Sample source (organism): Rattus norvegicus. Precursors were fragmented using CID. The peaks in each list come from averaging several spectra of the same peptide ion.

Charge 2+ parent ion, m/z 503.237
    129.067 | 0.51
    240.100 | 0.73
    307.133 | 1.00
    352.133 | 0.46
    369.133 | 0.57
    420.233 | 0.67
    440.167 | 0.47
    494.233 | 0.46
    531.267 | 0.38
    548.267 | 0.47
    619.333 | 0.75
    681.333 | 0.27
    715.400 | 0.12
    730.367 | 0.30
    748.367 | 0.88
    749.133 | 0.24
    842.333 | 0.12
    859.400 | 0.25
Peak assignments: y2 +C[+57.0215]K 307.133; y3 +I 420.233; y4 +Q 548.267; y5 +A 619.333; y6 +E 748.367; y4-NH3 531.267; y6-H2O 730.367; y7-NH3 859.400; b2-H2O 240.100; b3-H2O 369.133; b4-H2O 440.167; b6-H2O 681.333; b7-NH3 842.333; parent-H2O++ 494.233
Putative peptide: EQEAQIC[+57.0215]K
Estimated confidence: high
Chemical formula: C40H68N12O16S
Calculated mass: 1004.4597 Da
Residues the ladder does not order: E1-Q2, C7-K8